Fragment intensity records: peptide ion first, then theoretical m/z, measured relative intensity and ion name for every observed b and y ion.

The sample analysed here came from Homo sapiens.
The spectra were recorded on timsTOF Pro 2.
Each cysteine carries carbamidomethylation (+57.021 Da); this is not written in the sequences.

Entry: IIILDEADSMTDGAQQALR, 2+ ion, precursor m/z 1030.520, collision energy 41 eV
BEGIN PEAKS
* 227.175 528 b2
* 288.203 407 y2
* 340.259 442 b3
* 359.240 171 y3
* 453.344 264 b4
* 487.299 428 y4
* 568.370 400 b5
* 615.357 999 y5
* 686.394 364 y6
* 697.413 328 b6
* 743.416 342 y7
* 768.450 706 b7
* 858.443 485 y8
* 883.477 293 b8
* 959.490 335 y9
* 970.509 86 b9
* 1090.531 285 y10
* 1101.550 71 b10
* 1177.563 778 y11
* 1292.590 314 y12
* 1317.624 450 b12
* 1363.627 264 y13
* 1374.646 107 b13
* 1445.683 421 b14
* 1492.670 185 y14
* 1607.697 78 y15
END PEAKS

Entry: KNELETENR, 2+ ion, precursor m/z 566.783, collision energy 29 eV
BEGIN PEAKS
* 289.162 486 y2
* 372.188 342 b3
* 418.204 251 y3
* 485.272 294 b4
* 519.252 999 y4
* 614.314 433 b5
* 648.295 748 y5
* 715.362 150 b6
* 761.379 737 y6
* 844.405 507 b7
* 890.421 369 y7
* 958.448 278 b8
* 1004.464 529 y8
END PEAKS

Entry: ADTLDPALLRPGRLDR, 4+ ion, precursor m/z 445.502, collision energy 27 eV
BEGIN PEAKS
* 357.206 823 y6++
* 548.341 465 y9++
* 583.859 450 y10++
* 632.386 999 y11++
* 713.405 519 y6
* 746.441 221 y13++
END PEAKS

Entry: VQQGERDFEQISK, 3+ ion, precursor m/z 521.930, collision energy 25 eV
BEGIN PEAKS
* 234.145 341 y2
* 356.193 270 b3
* 576.288 199 y9++
* 604.330 39 y5
* 604.799 146 y10++
* 668.828 999 y11++
* 732.857 476 y12++
END PEAKS

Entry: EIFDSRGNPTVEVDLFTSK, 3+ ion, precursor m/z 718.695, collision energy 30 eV
BEGIN PEAKS
* 234.145 208 y2
* 243.134 143 b2
* 335.193 310 y3
* 390.202 82 b3
* 405.224 139 y7++
* 460.217 178 b8++
* 469.745 149 y8++
* 482.261 281 y4
* 505.229 59 b4
* 508.743 143 b9++
* 519.279 298 y9++
* 559.267 369 b10++
* 595.345 245 y5
* 608.801 296 b11++
* 618.330 594 y11++
* 673.323 201 b12++
* 703.862 97 y13++
* 710.372 663 y6
* 722.857 233 b13++
* 748.362 122 b6
* 780.370 139 b14++
* 781.912 71 y14++
* 805.384 90 b7
* 809.440 462 y7
* 825.428 199 y15++
* 836.912 166 b15++
* 882.942 445 y16++
* 910.447 109 b16++
* 919.427 338 b8
* 938.483 991 y8
* 956.476 999 y17++
* 1013.018 99 y18++
* 1037.551 539 y9
* 1117.527 132 b10
* 1138.599 86 y10
* 1216.596 117 b11
* 1235.652 42 y11
* 1345.638 46 b12
END PEAKS

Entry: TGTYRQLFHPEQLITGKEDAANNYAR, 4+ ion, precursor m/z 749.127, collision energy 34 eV
BEGIN PEAKS
* 523.262 378 y4
* 552.783 495 b9++
* 576.276 774 y10++
* 579.289 90 b5
* 601.309 693 b10++
* 604.786 882 y11++
* 637.305 108 y5
* 655.310 954 y12++
* 665.831 603 b11++
* 708.342 657 y6
* 711.852 612 y13++
* 729.860 459 b12++
* 768.394 540 y14++
* 779.379 585 y7
* 786.402 621 b13++
* 820.431 90 b7
* 832.424 495 y15++
* 842.944 630 b14++
* 893.468 306 b15++
* 894.406 999 y8
* 921.979 252 b16++
* 945.471 288 y17++
* 967.500 567 b8
* 1023.449 423 y9
* 1104.558 630 b9
* 1143.579 495 b20++
* 1144.077 594 y20++
* 1236.119 306 b22++
* 1309.613 342 y12
* 1535.781 252 y14
END PEAKS

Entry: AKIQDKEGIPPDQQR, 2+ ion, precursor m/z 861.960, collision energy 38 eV
BEGIN PEAKS
* 431.236 506 y3
* 441.282 728 b4
* 556.309 296 b5
* 684.404 444 b6
* 740.369 999 y6
* 813.446 333 b7
* 853.453 666 y7
* 910.474 271 y8
* 983.552 481 b9
* 1039.517 136 y9
* 1167.612 136 y10
END PEAKS

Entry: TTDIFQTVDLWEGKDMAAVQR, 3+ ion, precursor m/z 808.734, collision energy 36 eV
BEGIN PEAKS
* 203.103 142 b2
* 303.178 70 y2
* 318.130 386 b3
* 402.246 95 y3
* 431.214 438 b4
* 473.283 145 y4
* 488.256 127 y9++
* 544.320 133 y5
* 552.777 120 y10++
* 578.282 258 b5
* 645.817 117 y11++
* 675.361 160 y6
* 702.359 215 y12++
* 706.341 124 b6
* 759.872 195 y13++
* 790.388 253 y7
* 807.388 90 b7
* 809.406 479 y14++
* 859.930 669 y15++
* 875.420 43 b15++
* 906.457 102 b8
* 918.483 68 y8
* 923.959 852 y16++
* 975.504 154 y9
* 997.494 999 y17++
* 1021.484 41 b9
* 1054.036 170 y18++
* 1104.547 72 y10
* 1111.549 545 y19++
* 1134.568 18 b10
* 1162.073 205 y20++
* 1290.626 108 y11
* 1320.647 97 b11
* 1403.710 93 y12
* 1449.690 50 b12
* 1518.737 100 y13
END PEAKS

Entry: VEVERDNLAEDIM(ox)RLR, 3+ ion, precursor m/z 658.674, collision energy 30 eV
BEGIN PEAKS
* 229.118 999 b2
* 352.715 876 y5++
* 410.229 927 y6++
* 457.229 752 b4
* 513.764 247 b9++
* 578.286 793 b10++
* 623.832 566 y10++
* 681.346 690 y11++
* 692.341 505 b12++
* 704.424 556 y5
* 728.357 536 b6
* 842.400 103 b7
* 900.451 896 b15++
* 948.493 103 y7
* 955.484 278 b8
* 1026.521 484 b9
* 1155.564 237 b10
* 1270.591 391 b11
END PEAKS

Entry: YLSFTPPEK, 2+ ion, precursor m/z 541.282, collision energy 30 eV
BEGIN PEAKS
* 277.155 135 b2
* 364.187 102 b3
* 373.208 123 y3
* 470.261 763 y4
* 571.309 224 y5
* 612.303 42 b5
* 709.356 46 b6
* 718.377 73 y6
* 805.409 999 y7
* 806.408 260 b7
* 918.493 68 y8
* 935.451 57 b8
END PEAKS